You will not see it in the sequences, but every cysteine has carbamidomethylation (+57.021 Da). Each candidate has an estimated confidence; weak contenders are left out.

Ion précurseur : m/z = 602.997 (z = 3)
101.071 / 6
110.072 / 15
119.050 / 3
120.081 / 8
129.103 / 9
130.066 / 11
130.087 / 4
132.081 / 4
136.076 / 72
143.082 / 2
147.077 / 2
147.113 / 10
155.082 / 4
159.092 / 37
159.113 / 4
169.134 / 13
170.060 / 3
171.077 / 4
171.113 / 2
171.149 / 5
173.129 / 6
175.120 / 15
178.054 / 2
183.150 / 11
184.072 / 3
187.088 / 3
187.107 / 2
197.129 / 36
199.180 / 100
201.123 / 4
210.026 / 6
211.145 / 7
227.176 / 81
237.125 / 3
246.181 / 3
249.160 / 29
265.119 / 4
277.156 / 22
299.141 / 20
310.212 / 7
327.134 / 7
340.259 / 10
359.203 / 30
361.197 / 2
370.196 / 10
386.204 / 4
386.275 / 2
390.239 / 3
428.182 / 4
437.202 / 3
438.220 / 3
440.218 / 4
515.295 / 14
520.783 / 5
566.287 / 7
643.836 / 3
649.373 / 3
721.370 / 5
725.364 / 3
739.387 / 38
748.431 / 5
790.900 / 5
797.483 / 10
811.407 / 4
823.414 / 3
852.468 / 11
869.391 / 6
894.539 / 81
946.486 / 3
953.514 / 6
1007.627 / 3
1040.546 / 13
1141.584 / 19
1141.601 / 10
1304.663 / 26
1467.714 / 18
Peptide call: none found

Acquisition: Source species: Homo sapiens. The sample: material: sperm; treatment: anti-DNALI1 immunoprecipitation; extract: immunoprecipitate, in-gel digest. Protein cleavage by trypsin. Instrument = Orbitrap Fusion. Peaks come from MaxQuant's processed lists, in which most multiply charged fragments are given as 1+.